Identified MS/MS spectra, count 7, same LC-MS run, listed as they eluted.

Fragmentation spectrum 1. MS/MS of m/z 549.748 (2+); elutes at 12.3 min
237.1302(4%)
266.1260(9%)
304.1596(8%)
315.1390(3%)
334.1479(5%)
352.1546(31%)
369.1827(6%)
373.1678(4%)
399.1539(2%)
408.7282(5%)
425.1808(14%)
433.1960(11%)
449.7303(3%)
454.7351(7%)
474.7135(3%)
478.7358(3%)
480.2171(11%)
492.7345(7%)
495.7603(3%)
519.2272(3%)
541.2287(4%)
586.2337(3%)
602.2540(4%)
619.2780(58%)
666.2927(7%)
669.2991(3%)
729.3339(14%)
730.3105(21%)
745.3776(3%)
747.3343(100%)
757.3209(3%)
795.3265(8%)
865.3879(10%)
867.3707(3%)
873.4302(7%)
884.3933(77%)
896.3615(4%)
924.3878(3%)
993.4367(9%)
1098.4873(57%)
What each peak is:
  237.1302 int(VH)
  304.1596 y2
  334.1479 b3-H2O
  352.1546 b3
  433.1960 y3
  480.2171 b4
  541.2287 parent-NH3^2
  602.2540 y4-NH3
  619.2780 y4
  666.2927 b5
  729.3339 y5-H2O
  730.3105 y5-NH3
  747.3343 y5
  795.3265 b6
  867.3707 y6-NH3
  884.3933 y6
  924.3878 b7
  1098.4873 parent
Top hit: DVHQWEER, 99%
PTMs: none; Elemental formula: C47H67N15O16; Stretches of unproven order: D1-V2

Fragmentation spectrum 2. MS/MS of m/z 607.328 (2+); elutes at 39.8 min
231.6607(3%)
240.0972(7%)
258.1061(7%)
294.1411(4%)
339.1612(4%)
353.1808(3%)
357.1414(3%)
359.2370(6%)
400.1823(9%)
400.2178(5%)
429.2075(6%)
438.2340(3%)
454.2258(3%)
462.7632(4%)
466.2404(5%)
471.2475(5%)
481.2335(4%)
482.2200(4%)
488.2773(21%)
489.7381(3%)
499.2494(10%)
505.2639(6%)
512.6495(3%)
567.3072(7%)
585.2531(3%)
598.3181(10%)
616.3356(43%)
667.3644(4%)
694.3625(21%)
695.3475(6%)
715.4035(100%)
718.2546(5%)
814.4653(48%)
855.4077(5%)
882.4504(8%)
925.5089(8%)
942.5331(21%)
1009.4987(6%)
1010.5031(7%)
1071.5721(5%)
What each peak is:
  240.0972 int(EQ-H2O)
  258.1061 int(EQ)
  359.2370 y3
  400.1823 b4
  462.7632 y8-H2O^2
  471.2475 y4-NH3
  481.2335 b5-H2O
  482.2200 b5-NH3
  488.2773 y4
  499.2494 b5
  598.3181 b6
  616.3356 y5
  715.4035 y6
  814.4653 y7
  855.4077 b8
  925.5089 y8-NH3
  942.5331 y8
  1071.5721 y9
Top hit: AAEQVVQEALR, 99%
PTMs: none; Elemental formula: C51H88N16O18; Stretches of unproven order: A9-R11

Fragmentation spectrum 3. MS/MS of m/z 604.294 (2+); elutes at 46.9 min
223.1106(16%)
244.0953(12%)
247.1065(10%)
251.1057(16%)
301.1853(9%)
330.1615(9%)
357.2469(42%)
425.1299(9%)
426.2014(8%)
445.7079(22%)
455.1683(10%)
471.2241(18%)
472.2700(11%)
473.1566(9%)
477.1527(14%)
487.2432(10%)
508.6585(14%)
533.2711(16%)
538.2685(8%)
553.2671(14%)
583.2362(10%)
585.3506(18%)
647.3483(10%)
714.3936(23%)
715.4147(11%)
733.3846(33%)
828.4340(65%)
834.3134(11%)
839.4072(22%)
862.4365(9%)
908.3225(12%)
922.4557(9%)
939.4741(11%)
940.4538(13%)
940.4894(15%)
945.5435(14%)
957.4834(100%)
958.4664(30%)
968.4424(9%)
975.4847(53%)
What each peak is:
  223.1106 a2
  251.1057 b2
  357.2469 y3
  472.2700 y4
  477.1527 b4-NH3
  585.3506 y5
  714.3936 y6
  828.4340 y7
  834.3134 b7-NH3
  939.4741 y8-H2O
  940.4538 y8-NH3
  957.4834 y8
Top hit: SYENELDPLK, 99%
PTMs: none; Elemental formula: C53H82N12O20; Stretches of unproven order: S1-Y2, P8-K10

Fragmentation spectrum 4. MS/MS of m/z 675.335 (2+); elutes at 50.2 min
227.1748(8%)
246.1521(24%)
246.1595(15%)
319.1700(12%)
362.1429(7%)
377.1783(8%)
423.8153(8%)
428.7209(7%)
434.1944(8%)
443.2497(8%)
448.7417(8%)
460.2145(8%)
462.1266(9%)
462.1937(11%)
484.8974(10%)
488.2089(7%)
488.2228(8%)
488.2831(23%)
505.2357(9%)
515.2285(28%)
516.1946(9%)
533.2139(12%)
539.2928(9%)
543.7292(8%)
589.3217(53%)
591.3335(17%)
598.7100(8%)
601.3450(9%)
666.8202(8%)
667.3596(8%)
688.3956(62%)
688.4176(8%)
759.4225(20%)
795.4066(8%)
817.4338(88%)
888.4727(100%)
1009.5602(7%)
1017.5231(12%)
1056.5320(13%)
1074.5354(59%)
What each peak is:
  246.1595 y2
  443.2497 int(EVTL)
  462.1937 b5
  488.2831 y4
  515.2285 b6-H2O
  589.3217 y5
  666.8202 parent-NH3^2
  688.3956 y6
  817.4338 y7
  888.4727 y8
  1017.5231 y9
  1056.5320 y10-H2O
  1074.5354 y10
Top hit: AGFGEAEVTLEAR, 99%
PTMs: none; Elemental formula: C58H92N16O21; Stretches of unproven order: A1-F3, L10-E11, A12-R13

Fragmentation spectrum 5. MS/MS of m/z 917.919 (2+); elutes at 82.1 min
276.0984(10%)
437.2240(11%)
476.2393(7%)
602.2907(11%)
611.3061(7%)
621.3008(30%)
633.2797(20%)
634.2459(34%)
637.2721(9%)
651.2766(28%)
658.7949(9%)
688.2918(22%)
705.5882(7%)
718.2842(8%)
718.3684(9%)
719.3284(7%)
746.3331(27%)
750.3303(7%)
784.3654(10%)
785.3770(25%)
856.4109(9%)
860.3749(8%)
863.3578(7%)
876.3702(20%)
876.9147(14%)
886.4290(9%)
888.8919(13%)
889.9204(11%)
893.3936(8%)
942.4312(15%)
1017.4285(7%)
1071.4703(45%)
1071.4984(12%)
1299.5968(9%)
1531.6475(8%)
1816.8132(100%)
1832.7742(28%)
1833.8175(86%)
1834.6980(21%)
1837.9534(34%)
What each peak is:
  276.0984 b2
  621.3008 y5
  633.2797 b5-H2O
  634.2459 b5-NH3
  651.2766 b5
  746.3331 b6-H2O
  784.3654 y6
  876.3702 b7-NH3
  893.3936 b7
  942.4312 y8
  1071.4984 y9
  1299.5968 y11
Top hit: QM[Oxidation]LFDLESAYNAFNR, 99%
PTMs: oxidation on M2; Elemental formula: C81H119N21O26S; Stretches of unproven order: Q1-M2, L3-F4, S8-A9, N11-R15

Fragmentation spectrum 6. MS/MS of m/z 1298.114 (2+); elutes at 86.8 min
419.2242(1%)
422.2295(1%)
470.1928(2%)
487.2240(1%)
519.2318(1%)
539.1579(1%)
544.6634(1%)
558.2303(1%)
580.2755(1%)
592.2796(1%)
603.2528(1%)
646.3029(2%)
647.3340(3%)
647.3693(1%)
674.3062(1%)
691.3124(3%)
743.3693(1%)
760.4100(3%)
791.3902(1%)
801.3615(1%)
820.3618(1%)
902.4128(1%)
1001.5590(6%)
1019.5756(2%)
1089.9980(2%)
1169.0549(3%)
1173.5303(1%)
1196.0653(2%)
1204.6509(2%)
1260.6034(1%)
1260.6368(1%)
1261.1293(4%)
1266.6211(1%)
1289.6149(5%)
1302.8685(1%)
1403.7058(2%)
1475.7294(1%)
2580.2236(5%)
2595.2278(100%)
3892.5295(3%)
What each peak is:
  419.2242 y4
  519.2318 b4
  603.2528 b5-NH3
  647.3340 y6
  691.3124 b6
  760.4100 y7
  801.3615 b7-H2O
  902.4128 b8-H2O
  1001.5590 y9
  1289.6149 parent-NH3^2
  1403.7058 y12
  2595.2278 parent
Top hit: FNAWTAQTNSASEWLQIDLGSQK, 90%
PTMs: none; Elemental formula: C115H171N31O38; Stretches of unproven order: F1-W4, T5-A6, Q7-A11, S12-W14, L15-Q16, D18-L19, G20-K23

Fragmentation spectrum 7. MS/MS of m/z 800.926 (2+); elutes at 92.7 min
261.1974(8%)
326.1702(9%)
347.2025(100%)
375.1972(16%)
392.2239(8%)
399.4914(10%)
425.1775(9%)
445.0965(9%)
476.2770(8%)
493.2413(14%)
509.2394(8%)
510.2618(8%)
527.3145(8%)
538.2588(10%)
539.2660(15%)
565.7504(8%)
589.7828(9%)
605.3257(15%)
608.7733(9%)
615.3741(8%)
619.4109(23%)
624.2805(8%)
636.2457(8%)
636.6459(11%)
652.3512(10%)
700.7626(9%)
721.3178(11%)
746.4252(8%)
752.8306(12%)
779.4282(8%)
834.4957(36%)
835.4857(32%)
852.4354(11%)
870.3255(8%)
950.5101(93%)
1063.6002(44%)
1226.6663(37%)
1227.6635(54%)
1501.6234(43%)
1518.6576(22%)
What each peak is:
  347.2025 a4
  375.1972 b4
  538.2588 b5
  605.3257 y10-NH3^2
  619.4109 y5
  835.4857 y7
  950.5101 y8
  1063.6002 y9
  1226.6663 y10
  1227.6635 y10 iso1
Top hit: FGGIYLDTDFIVLK, 90%
PTMs: none; Elemental formula: C78H117N15O21; Stretches of unproven order: F1-I4, T8-D9, F10-K14

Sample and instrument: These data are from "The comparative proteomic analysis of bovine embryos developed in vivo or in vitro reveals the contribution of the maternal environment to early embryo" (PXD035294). Organism: Bos taurus. The study compares the proteome of bovine embryos developed in vivo (recovered from superovulated, inseminated donors) with embryos produced in vitro, to assess the maternal contribution to early development. Pools of 4 grade-1 embryos at five stages (4-6 cell, 8-12 cell, morula, compact morula, blastocyst) were analysed by label-free quantitative nanoLC-MS/MS, with 3-4 pools per origin and stage. Recorded for this sample: material: pool of 4 embryos; time: 4-6 cell stage. Protein digestion was performed with trypsin. Instrument for these spectra: timsTOF.